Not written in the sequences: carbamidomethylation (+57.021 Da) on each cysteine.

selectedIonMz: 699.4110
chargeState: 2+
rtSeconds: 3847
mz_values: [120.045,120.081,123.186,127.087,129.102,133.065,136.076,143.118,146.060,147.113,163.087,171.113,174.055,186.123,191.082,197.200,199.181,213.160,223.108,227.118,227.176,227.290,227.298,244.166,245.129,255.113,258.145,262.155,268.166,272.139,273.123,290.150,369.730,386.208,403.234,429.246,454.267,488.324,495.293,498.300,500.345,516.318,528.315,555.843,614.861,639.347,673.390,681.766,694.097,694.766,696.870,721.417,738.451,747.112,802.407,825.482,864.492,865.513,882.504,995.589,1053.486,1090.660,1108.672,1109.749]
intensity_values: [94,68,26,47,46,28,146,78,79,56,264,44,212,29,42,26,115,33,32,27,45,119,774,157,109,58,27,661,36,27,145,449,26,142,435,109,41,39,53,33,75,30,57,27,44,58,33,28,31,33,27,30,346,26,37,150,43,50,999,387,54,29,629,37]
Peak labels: y1-H2O at 129.102, internal-IG-CO at 143.118, y1 at 147.113, a1 at 163.087, internal-IG at 171.113, internal-LI-CO at 199.181, internal-VL at 213.160, internal-LI at 227.176, y2 at 244.166, internal-IGS at 258.145, a2 at 262.155, b2-H2O at 272.139, b2 at 290.150, y7²⁺ at 369.730, b3 at 403.234, y4 at 429.246, a4 at 488.324, internal-PLVGQ at 495.293, y10²⁺ at 498.300, b4 at 516.318, y5 at 528.315, y7-NH3 at 721.417, y7 at 738.451, y8 at 825.482, y9-H2O at 864.492, y9 at 882.504, y10 at 995.589, y11-H2O at 1090.660, y11 at 1108.672
Proposed peptides:
1) W(kyn)VLIGSPLVGQPK (90%)
Calculated mass: 1396.8078 Da; Precursor mass error: -0.3 ppm; Cleavages seen: 9 of 12; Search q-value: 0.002; Residues the ladder does not order: W1-V2, P7-L8, G10-Q11

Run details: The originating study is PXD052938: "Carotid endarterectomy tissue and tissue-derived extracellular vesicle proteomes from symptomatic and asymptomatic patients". The biological material was derived from Homo sapiens. Carotid endarterectomy specimens from symptomatic and asymptomatic patients were dissected into the maximally diseased plaque zone and adjacent marginal zones. Extracellular vesicles were isolated from each region and profiled by label-free proteomics alongside a subset of intact tissues. The aim is to see how the plaque vesicle proteome differs by symptom status and tissue region. Proteolysis was carried out with trypsin. The spectra come from Orbitrap Exploris 480, and fragmentation was by HCD.